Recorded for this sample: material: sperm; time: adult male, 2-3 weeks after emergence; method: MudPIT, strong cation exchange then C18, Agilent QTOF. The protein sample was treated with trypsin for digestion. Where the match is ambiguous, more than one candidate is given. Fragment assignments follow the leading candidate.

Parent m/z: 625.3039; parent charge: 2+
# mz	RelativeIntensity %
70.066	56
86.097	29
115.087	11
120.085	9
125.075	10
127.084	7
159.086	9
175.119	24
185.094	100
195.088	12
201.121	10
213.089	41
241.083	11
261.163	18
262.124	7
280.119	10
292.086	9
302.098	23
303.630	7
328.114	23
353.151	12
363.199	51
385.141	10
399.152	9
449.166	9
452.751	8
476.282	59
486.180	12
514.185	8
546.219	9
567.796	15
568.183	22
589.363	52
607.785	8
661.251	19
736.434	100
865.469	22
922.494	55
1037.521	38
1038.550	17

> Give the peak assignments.
  175.119 y1 +R
  363.199 y3 +ST
  476.282 y4 +I
  589.363 y5 +I
  736.434 y6 +F
  865.469 y7 +E
  922.494 y8 +G
  1037.521 y9 +D
  567.796 y10^2 +P
  213.089 b2 +DP
  328.114 b3 +D
  385.141 b4 +G
  514.185 b5 +E
  661.251 b6 +F
  452.751 y8-H2O^2
  185.094 a2
  486.180 a5
  201.121 internal IS
  261.163 internal FI
  302.098 internal DGE
  399.152 internal PDGE
  449.166 internal DGEF
  546.219 internal PDGEF
  70.066 imm(P)
  86.097 imm(L/I)

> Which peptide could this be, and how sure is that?
  DPDGEFIISTR (confident)

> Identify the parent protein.
arginine kinase (LOC409807, A0A7M7IEQ0), residues 131 to 141.

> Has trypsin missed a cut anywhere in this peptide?
No.

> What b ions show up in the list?
b2, b3, b4, b5 and b6.